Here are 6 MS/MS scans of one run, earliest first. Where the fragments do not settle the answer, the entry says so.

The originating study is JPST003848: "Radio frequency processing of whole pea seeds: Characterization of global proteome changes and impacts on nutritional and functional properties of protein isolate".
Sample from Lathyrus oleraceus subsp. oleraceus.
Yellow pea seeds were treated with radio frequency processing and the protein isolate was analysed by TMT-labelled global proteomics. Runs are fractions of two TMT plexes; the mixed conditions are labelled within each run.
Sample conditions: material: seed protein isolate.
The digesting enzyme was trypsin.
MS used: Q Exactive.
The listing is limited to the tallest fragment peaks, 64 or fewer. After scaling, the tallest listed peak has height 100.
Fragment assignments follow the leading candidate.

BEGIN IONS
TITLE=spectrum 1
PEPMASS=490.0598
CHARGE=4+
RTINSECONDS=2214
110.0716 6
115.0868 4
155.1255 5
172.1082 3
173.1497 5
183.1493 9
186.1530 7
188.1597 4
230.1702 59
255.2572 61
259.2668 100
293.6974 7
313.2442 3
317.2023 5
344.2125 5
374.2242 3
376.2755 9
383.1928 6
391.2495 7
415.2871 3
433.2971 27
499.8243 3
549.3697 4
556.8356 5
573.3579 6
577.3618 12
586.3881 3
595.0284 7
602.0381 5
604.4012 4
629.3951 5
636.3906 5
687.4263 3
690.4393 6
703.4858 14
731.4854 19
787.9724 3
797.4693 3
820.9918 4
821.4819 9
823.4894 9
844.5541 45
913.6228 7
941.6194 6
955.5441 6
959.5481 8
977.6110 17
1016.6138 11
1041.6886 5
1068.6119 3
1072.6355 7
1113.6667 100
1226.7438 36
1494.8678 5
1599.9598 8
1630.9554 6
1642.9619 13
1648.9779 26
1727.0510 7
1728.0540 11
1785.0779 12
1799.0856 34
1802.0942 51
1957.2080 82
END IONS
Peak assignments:
376.2755 y1 +K(tmt)
433.2971 y2 +G
844.5541 y6
1016.6138 y8 +GD
317.2023 b1 +(tmt)-S
374.2242 b2 +G
731.4854 b3 +K(tmt)
941.6194 b5 +PI
499.8243 b6(2+) +G
1113.6667 b7 +D
1226.7438 b8 +I
415.2871 y2-H2O
586.3881 y3-NH3
293.6974 y3-NH3(2+)
556.8356 y9-NH3(2+)
703.4858 a3
913.6228 a5
1957.2080 p
383.1928 internal PIGD
230.1702 intact tag
Assignment: (tmt)-SGK(tmt)PIGDIAGR(me)GK(tmt)
Confidence in the match: leaning

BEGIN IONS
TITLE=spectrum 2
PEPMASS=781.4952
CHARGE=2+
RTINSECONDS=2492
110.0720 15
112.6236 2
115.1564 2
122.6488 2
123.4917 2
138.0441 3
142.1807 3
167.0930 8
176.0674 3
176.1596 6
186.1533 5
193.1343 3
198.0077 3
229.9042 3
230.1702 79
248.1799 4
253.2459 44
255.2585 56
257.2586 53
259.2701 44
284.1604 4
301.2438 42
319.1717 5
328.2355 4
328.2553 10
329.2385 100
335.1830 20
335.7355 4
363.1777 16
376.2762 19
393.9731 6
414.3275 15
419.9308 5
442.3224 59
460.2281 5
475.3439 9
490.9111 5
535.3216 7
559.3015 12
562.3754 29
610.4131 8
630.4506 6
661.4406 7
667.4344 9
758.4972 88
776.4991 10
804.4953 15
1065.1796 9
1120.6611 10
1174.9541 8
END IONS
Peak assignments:
376.2762 y1 +K(tmt)
475.3439 y2 +V
562.3754 y3 +S
661.4406 y4 +V
758.4972 y5 +P
1120.6611 y9
329.2385 b1 +(tmt)-V
442.3224 b2 +I
610.4131 b4 +PA
667.4344 b5 +G
804.4953 b6 +H
535.3216 b9-H2O(2+)
301.2438 a1
414.3275 a2
776.4991 a6
284.1604 internal PVS
363.1777 internal PAGH
460.2281 internal PAGHP
559.3015 internal PAGHPV
110.0720 Imm-H
230.1702 intact tag
Assignment: (tmt)-VIPAGHPVSVK(tmt)
Confidence in the match: confident
Mods: a TMT 6/10/11-plex tag on the N-terminus and a TMT 6/10/11-plex tag on K11; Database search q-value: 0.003; Protein match: Cupin type-1 domain-containing protein (KIW84_056125, A0A9D5AGJ1); Species: Pisum sativum

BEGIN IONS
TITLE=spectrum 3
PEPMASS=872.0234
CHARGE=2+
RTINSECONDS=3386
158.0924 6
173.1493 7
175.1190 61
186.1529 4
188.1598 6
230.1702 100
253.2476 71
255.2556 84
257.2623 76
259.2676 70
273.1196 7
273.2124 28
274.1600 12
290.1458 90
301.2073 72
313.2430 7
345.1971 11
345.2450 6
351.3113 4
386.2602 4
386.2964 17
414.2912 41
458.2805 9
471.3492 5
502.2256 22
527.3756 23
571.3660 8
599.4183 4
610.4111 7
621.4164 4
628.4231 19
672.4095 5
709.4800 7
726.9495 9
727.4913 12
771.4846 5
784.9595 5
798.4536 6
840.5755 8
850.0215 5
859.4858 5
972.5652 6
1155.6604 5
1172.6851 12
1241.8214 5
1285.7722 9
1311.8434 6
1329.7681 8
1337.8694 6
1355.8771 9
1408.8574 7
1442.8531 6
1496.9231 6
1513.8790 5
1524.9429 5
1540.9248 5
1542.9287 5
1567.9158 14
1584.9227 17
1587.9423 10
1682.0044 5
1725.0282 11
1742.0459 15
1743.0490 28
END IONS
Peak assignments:
175.1190 y1 +R
290.1458 y2 +D
502.2256 y4 +PD
859.4858 y5 +K(tmt)
972.5652 y6 +I
1337.8694 b7
726.9495 b8(2+) +D
1567.9158 b9 +D
158.0924 y1-NH3
273.1196 y2-NH3
1742.0459 p
230.1702 intact tag
1743.0490 p 13C
Assignment: (tmt)-RRLDIK(tmt)PDDR as its M+1 isotope
Confidence in the match: confident
Mods: a TMT 6/10/11-plex tag on the N-terminus and a TMT 6/10/11-plex tag on K6; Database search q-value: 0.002; Protein match: Uncharacterized protein (KIW84_012544, A0A9D5BHU0); Species: Pisum sativum

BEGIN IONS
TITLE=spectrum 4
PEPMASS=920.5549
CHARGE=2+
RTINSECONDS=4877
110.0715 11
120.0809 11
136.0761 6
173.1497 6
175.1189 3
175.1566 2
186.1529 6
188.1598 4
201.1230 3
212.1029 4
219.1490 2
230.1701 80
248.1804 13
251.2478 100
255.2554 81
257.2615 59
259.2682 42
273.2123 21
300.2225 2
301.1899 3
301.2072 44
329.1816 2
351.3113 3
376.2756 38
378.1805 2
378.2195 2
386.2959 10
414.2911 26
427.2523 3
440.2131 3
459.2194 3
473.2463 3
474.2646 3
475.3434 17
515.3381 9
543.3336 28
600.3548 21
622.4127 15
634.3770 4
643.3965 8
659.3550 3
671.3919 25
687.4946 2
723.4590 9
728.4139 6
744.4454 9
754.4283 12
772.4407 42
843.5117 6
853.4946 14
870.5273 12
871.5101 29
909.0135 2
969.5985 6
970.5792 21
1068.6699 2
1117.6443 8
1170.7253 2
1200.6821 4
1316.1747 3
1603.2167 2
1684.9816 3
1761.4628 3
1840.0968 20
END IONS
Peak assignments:
376.2756 y1 +K(tmt)
475.3434 y2 +V
622.4127 y3 +F
723.4590 y4 +T
870.5273 y5 +F
969.5985 y6 +V
1068.6699 y7 +V
301.2072 b1 +(tmt)-A
414.2911 b2 +L
543.3336 b3 +E
600.3548 b4 +G
671.3919 b5 +A
772.4407 b6 +T
871.5101 b7 +V
970.5792 b8 +V
1117.6443 b9 +F
754.4283 b6-H2O
853.4946 b7-H2O
1200.6821 b10-H2O
273.2123 a1
386.2959 a2
515.3381 a3
643.3965 a5
744.4454 a6
843.5117 a7
1840.0968 p
201.1230 internal TV
329.1816 internal GATV
120.0809 Imm-F
230.1701 intact tag
Assignment: (tmt)-ALEGATVVFTFVK(tmt)
Confidence in the match: confident
Mods: a TMT 6/10/11-plex tag on the N-terminus and a TMT 6/10/11-plex tag on K13; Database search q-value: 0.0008; Protein match: NADPH-dependent aldehyde reductase 1 (KIW84_030484, A0A9D4XPH4); Species: Pisum sativum

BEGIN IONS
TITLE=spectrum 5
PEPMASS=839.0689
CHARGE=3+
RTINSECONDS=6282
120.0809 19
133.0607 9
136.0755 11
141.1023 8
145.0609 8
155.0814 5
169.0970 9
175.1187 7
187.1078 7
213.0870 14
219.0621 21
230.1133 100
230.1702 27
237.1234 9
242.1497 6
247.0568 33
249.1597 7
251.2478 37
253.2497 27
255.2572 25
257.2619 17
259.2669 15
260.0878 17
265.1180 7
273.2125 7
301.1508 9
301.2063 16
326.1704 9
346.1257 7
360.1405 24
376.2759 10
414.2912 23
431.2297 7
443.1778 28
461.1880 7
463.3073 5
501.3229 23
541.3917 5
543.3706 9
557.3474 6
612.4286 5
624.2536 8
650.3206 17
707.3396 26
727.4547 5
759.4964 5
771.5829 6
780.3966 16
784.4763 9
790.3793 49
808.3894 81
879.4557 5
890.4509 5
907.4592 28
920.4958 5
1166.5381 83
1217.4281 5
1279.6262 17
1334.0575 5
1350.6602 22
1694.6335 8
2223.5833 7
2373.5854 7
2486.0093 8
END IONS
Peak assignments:
133.0607 y1 +N
230.1133 y2 +P
301.1508 y3 +A
301.2063 b1 +[+229.1629]-A
414.2912 b2 +L
501.3229 b3 +S
650.3206 b4 +C[+45.9877]
707.3396 b5 +G
808.3894 b6 +T
907.4592 b7 +V
213.0870 y2-NH3
790.3793 b6-H2O
273.2125 a1
780.3966 a6
346.1257 internal PC[+45.9877]V
136.0755 Imm-Y
230.1702 intact tag
Assignment: [+229.1629]-ALSC[+45.9877]GTVSADLAPC[+45.9877]VTYLQAPN
Confidence in the match: fairly confident
Protein match: Non-specific lipid-transfer protein (A0A182DV18); Species: Pisum sativum

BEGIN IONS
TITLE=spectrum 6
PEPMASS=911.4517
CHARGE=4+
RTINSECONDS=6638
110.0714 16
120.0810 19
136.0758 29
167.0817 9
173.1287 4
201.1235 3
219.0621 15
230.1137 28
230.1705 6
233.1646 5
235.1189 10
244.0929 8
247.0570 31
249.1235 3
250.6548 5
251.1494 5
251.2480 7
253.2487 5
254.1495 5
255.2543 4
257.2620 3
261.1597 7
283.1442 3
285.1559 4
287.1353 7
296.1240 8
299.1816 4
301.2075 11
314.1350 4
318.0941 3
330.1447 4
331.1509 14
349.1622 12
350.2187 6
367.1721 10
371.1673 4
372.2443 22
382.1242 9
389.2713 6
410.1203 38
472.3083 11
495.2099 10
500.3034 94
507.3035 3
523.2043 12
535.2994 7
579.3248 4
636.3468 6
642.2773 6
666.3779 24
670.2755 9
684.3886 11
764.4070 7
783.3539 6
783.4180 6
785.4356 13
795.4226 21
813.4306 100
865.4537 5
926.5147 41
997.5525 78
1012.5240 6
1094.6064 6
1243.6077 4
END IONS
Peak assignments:
230.1137 y2 +PN
367.1721 y3 +H
579.3248 y5 +VL
764.4070 y7 +GQ
865.4537 y8 +T
1012.5240 y9 +F
301.2075 b1 +[+229.1629]-A
372.2443 b2 +A
500.3034 b3 +Q
684.3886 b5 +PS
813.4306 b6 +E
926.5147 b7 +I
997.5525 b8 +A
1094.6064 b9 +P
1243.6077 b10 +C[+45.9877]
349.1622 y3-H2O
666.3779 b5-H2O
795.4226 b6-H2O
472.3083 a3
785.4356 a6
173.1287 internal SL-CO
201.1235 internal SL
219.0621 internal PC[+45.9877]-CO
233.1646 internal LF-CO
235.1189 internal HP
244.0929 internal QD
247.0570 internal PC[+45.9877]
249.1235 internal FT
251.1494 internal LH
261.1597 internal LF
285.1559 internal GQV
287.1353 internal TGQ
296.1240 internal PSE-H2O
314.1350 internal PSE
318.0941 internal APC[+45.9877]
350.2187 internal VLH
410.1203 internal PC[+45.9877]Y
523.2043 internal PC[+45.9877]YL
670.2755 internal PC[+45.9877]YLF
783.3539 internal PC[+45.9877]YLFL
110.0714 Imm-H
120.0810 Imm-F
136.0758 Imm-Y
230.1705 intact tag
Assignment: [+229.1629]-AAQPSEIAPC[+45.9877]YLFLASLQDSSYFTGQVLHPN
Confidence in the match: fairly confident
Protein match: NADPH-dependent aldehyde reductase 1 (KIW84_040221, A0A9D4X4R2); Species: Pisum sativum